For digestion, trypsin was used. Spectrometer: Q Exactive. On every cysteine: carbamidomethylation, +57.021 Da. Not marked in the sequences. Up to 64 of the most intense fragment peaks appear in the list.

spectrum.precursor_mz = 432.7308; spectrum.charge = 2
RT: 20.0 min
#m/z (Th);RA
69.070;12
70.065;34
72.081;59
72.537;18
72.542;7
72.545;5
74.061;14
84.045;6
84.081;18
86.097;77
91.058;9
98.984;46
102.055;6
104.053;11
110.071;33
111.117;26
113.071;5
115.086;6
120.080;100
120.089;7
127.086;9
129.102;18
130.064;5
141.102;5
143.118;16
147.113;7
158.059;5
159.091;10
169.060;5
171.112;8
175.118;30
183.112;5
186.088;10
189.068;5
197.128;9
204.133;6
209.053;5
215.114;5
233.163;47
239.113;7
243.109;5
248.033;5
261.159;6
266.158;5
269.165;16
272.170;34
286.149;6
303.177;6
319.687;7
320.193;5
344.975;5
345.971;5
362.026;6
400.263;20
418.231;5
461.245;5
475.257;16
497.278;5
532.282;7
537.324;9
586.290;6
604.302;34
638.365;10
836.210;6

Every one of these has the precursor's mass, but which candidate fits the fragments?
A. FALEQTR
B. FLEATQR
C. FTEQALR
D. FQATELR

B, FLEATQR.

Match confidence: very likely, 95%
Labelled peaks: 175.118 is y1; 303.177 is y2; 475.257 is y4; 604.302 is y5; 261.159 is b2; 461.245 is b4; 286.149 is y2-NH3; 586.290 is y5-H2O; 233.163 is a2; 74.061 is imm T; 84.045 is imm E-H2O; 86.097 is imm L/I; 102.055 is imm E; 120.080 is imm F